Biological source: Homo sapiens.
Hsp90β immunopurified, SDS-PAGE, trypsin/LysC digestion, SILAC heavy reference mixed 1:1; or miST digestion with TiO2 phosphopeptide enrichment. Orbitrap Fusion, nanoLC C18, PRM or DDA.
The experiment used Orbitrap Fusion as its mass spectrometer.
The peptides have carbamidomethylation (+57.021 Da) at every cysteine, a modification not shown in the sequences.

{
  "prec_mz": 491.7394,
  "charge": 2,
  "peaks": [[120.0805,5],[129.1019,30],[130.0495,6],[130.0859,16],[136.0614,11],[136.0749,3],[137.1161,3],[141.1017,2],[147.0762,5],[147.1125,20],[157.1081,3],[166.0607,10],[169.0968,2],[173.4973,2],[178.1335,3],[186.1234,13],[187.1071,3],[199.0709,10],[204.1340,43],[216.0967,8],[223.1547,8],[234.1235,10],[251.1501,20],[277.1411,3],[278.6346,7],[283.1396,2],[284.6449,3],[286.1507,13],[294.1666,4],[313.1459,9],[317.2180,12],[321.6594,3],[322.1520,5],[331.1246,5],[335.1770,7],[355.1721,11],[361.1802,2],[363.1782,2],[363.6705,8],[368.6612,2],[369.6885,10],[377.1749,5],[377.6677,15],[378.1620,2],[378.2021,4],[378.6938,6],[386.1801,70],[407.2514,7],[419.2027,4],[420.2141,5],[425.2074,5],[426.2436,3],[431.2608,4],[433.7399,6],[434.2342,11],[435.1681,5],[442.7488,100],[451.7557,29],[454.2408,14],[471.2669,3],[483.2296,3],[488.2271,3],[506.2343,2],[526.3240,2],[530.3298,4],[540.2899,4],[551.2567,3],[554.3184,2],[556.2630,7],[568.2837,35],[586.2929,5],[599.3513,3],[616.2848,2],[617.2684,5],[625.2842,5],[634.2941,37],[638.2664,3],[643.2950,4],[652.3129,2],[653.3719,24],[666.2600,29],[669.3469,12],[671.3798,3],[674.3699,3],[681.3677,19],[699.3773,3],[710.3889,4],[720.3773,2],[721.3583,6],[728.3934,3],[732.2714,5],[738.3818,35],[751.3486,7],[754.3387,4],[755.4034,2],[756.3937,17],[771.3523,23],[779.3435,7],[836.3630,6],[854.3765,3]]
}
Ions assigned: [(442.7488, "p-H3PO4++"), (204.1340, "y2"), (568.2837, "b5-H3PO4"), (738.3818, "b7-H3PO4"), (129.1019, "y1-H2O"), (666.2600, "b5"), (147.1125, "y1"), (681.3677, "b6-H3PO4"), (130.0859, "y1-NH3"), (454.2408, "b4-H3PO4"), (186.1234, "y2-H2O"), (286.1507, "b2"), (317.2180, "y3"), (355.1721, "b3-H3PO4"), (751.3486, "a6"), (779.3435, "b6"), (836.3630, "b7"), (530.3298, "y5"), (431.2608, "y4"), (483.2296, "p-NH3++"), (187.1071, "y2-NH3"), (284.6449, "b5-H3PO4++"), (638.2664, "a5"), (599.3513, "y6-H3PO4"), (728.3934, "y7-H3PO4")]
ID: RES[Phospho]VNLGK
How sure: confident, 99%
Precursor error: -0.2 ppm
Source protein: Proliferation marker protein Ki-67 (MKI67, P46013)
Order taken from the database: R1-E2